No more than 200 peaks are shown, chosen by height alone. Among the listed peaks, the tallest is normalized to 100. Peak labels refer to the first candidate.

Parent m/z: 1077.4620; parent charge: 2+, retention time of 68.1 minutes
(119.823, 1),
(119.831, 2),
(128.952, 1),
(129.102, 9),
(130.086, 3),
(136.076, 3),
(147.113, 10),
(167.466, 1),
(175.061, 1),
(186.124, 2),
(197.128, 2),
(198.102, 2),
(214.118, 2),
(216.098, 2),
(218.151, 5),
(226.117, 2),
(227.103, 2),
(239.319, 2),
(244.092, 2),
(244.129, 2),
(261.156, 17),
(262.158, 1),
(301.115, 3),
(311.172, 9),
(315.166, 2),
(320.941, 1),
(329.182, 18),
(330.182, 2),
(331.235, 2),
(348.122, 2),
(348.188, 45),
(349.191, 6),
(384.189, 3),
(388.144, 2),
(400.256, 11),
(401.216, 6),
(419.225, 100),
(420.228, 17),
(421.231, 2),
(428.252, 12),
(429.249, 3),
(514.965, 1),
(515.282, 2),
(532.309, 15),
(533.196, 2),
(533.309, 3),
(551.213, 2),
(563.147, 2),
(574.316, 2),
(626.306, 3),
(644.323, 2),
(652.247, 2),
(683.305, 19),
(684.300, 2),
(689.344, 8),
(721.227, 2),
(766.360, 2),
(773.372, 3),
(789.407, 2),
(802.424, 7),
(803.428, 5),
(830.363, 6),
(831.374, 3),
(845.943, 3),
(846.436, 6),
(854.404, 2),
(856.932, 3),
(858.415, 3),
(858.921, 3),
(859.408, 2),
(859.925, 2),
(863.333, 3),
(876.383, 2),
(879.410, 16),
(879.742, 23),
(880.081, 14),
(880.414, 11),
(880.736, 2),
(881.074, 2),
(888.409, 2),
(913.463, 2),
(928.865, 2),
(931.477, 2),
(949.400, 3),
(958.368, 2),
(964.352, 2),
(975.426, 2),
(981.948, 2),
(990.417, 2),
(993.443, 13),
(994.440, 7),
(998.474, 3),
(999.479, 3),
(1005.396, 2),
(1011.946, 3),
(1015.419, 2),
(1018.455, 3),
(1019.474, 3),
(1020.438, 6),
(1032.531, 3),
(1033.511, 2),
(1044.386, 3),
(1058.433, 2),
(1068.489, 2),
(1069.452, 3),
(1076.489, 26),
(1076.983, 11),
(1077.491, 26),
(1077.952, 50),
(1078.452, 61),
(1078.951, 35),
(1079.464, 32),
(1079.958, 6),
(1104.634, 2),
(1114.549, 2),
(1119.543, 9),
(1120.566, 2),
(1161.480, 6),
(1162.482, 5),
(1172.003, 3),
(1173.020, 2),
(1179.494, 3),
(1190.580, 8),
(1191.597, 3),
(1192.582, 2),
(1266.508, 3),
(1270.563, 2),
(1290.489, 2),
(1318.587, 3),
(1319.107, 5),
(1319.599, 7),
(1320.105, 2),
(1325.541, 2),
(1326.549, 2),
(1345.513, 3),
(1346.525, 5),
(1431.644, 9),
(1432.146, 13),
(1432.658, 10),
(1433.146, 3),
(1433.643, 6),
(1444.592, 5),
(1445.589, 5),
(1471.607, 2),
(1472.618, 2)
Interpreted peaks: y1-H2O (129.102), y1-NH3 (130.086), Y immonium (136.076), y1 (147.113), int. NV-CO (186.124), b2-H2O (197.128), int. NV (214.118), int. TN (216.098), y2-NH3 (244.129), y2 (261.156), y2 iso1 (262.158), b3-H2O (311.172), int. TNV (315.166), b3 (329.182), y3 (348.188), y3 iso1 (349.191), a4 (400.256), y4-H2O (401.216), y4 (419.225), y4 iso1 (420.228), y4 iso2 (421.231), b4 (428.252), b5 (515.282), y5 (532.309), y5 iso1 (533.309), b6-H2O (626.306), b6 (644.323), y6 (683.305), b7 (773.372), y7 (830.363), y7 iso1 (831.374), b8 (888.409), b9 (975.426), y8 (993.443), y8 iso1 (994.440), b10-NH3 (1015.419), b11 (1161.480), b11 iso1 (1162.482), y10 (1179.494), b13 (1471.607), b13 iso1 (1472.618)
Peptide matches: {"ITNVSEEDSGEYFC(+47.98)LASNK": "fairly confident, 90%"}
Theoretical neutral mass: 2152.9107 Da
Precursor error: -0.6 ppm
Matched intensity: 39%
Protein's organism: Rattus norvegicus

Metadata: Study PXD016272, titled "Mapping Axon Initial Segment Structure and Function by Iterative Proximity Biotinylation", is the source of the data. The biological source of the sample is Rattus norvegicus. Recorded for this sample: strain: Sprague-Dawley; material: primary hippocampal neurons; extract: streptavidin pull-down of biotinylated proteins. Digestion protease: trypsin. Fragmentation mode: HCD.